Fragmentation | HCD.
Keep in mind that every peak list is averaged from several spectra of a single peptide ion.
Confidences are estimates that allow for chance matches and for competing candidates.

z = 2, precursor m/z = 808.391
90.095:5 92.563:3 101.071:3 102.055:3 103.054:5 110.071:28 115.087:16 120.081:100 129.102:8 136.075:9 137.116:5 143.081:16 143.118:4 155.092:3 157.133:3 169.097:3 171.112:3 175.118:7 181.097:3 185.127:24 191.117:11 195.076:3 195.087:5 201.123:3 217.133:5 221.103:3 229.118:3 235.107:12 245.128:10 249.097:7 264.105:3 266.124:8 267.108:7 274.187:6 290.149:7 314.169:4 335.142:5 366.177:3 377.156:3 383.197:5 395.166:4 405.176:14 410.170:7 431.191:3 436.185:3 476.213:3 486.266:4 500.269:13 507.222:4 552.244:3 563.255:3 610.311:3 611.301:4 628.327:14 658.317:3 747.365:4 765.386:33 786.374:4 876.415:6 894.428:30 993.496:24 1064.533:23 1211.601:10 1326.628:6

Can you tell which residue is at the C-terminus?
Arginine, symbol R.

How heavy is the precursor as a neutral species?
From (m/z − 1.00728) × 2 we get 1614.767 Da.

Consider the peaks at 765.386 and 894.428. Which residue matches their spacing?
The interval measures 129.042 and matches glutamate (E), residue mass 129.043.

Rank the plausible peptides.
AAFDFAVEHQSVER(+10)
Match confidence: high, 99%
Runners-up: nothing close

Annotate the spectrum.
imm(Q): 101.071
imm(E): 102.055
imm(H): 110.071
a2: 115.087
imm(F): 120.081
b2: 143.081
int AV-CO: 143.118
int AV: 171.112
y1: 185.127
int VE-CO: 201.123
int VE: 229.118
int EH-H2O: 249.097
int HQ: 266.124
int EH: 267.108
b3: 290.149
y2: 314.169
int VEH: 366.177
int EHQ-H2O: 377.156
int EHQ: 395.166
b4: 405.176
int FDF: 410.170
y4: 500.269
b5: 552.244
y5-H2O: 610.311
y5-NH3: 611.301
y5: 628.327
y6: 765.386
y7-H2O: 876.415
y7: 894.428
y8: 993.496
y9: 1064.533
y10: 1211.601
y11: 1326.628